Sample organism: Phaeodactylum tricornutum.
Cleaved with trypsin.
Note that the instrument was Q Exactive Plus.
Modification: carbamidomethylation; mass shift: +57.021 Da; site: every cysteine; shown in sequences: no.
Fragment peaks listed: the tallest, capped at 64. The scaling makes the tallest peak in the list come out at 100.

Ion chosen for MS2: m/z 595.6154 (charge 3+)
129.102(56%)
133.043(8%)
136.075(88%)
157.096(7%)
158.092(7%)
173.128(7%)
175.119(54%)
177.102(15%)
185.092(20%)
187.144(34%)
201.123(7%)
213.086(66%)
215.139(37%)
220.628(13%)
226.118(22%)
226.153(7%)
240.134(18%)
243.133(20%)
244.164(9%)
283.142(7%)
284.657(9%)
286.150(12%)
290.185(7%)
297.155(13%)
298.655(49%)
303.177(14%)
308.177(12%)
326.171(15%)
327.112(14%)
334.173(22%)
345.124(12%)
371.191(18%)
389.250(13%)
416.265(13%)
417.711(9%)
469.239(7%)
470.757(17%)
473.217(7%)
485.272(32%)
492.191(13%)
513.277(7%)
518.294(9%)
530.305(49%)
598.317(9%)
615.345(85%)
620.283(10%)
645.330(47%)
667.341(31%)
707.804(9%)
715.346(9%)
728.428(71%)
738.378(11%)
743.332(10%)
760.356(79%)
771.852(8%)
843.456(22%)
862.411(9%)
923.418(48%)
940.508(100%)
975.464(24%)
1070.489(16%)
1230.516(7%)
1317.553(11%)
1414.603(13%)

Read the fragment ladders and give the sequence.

Converting the precursor at m/z 595.6154 (3+) to neutral mass gives 1783.824 Da.

Beginning at water plus a proton (19.018), read the y ions from the C-terminus:
y1 175.119: +156.101 = R
y2 303.177: +128.058 = Q
y3 416.265: +113.088 = L/I
y4 530.305: +114.040 = N
y5 645.330: +115.025 = D
y6 760.356: +115.026 = D
y7 923.418: +163.062 = Y
y8 1070.489: +147.071 = F
y9 1230.516: +160.027 = C(+57.02)
y10 1317.553: +87.037 = S
y11 1414.603: +97.050 = P
MH+ minus the last y ion: 370.23 = a stretch that the mass alone does not identify

In the b series, reading runs from the N-terminus and begins at a proton (1.007):
b2 243.133: +242.126 = tentatively E + L/I, or K + N, order unknown
b(n) 715.346: +472.213 = a stretch that the mass alone does not identify
b(n) 862.411: +147.065 = F

The complement of y 1414.603 lies 128.10 from b 243.133: K

Putting the steps together: [242.126 Da]KPSCFYDDNLQR. This is not a full sequence. I and L are not distinguished.

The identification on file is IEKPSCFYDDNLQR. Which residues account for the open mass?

IE weighs 242.127, for the gap of 242.126.
Its calculated mass is 1783.820 Da, and the precursor gives 1783.824.

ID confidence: almost certain, 99%
Explained peaks:
* 136.075 = immonium Y
* 760.356 = y6
* 175.119 = y1
* 530.305 = y4
* 923.418 = y7
* 645.330 = y5
* 215.139 = a2
* 243.133 = b2
* 1070.489 = y8
* 303.177 = y2
* 327.112 = internal-PSC-H2O
* 1414.603 = y11
* 492.191 = internal-PSCF
* 416.265 = y3
* 286.150 = y2-NH3
* 345.124 = internal-PSC
* 1317.553 = y10
* 743.332 = y6-NH3
* 862.411 = b7
* 715.346 = b6
* 707.804 = y11^2
* 771.852 = y12^2
* 133.043 = immonium C(cam)
* 473.217 = internal-KPSC
* 158.092 = y1-NH3
* 513.277 = y4-NH3
* 1230.516 = y9